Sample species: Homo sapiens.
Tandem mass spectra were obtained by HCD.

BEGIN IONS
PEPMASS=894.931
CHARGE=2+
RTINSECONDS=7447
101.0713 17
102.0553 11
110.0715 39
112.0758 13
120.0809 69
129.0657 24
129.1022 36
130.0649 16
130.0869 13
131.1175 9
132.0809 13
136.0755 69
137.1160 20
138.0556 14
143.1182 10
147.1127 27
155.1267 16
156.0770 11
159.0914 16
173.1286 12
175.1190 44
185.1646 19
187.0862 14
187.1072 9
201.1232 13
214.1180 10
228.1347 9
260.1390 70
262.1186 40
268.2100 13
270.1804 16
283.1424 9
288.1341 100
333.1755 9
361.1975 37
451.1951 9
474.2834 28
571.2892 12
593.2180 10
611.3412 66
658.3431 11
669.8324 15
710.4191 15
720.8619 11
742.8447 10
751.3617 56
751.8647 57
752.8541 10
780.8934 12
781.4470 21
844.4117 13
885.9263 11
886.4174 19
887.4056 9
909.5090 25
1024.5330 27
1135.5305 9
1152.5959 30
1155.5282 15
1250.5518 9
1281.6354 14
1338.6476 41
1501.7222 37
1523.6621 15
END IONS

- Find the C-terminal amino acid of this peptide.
  Arginine (R)

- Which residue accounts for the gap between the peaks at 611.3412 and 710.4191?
  The gap is 99.0779, which matches valine (V), residue mass 99.0684.

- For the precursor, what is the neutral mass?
  Taking the proton mass 1.00728 off the m/z and then multiplying by 2 gives 1787.847 Da.

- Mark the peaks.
  101.0713 (immonium Q) | 102.0553 (immonium E) | 110.0715 (immonium H) | 136.0755 (immonium Y) | 159.0914 (immonium W) | 175.1190 (y1) | 260.1390 (a2) | 288.1341 (b2) | 361.1975 (y2) | 451.1951 (b3) | 474.2834 (y3) | 611.3412 (y4) | 669.8324 (y11^2+) | 710.4191 (y5) | 742.8447 (y12-NH3^2+) | 751.3617 (y12^2+) | 751.8647 (y12^2+ iso1) | 781.4470 (y6) | 844.4117 (y13^2+) | 885.9263 (parent-H2O^2+) | 886.4174 (parent-NH3^2+) | 909.5090 (y7) | 1024.5330 (y8) | 1152.5959 (y9) | 1281.6354 (y10) | 1338.6476 (y11) | 1501.7222 (y12)

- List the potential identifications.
  1) TWYGEQDQAVHLWR, 99%

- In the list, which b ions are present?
  b2 and b3.

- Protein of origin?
  Protein NipSnap homolog 1 (NIPSNAP1, Q9BPW8), residues 114 to 127 (not unique: other genes encoding it, 1).

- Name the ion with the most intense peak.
  Assignment for m/z 288.1341: b2, i.e. the first 2 residues (TW), charge 1+.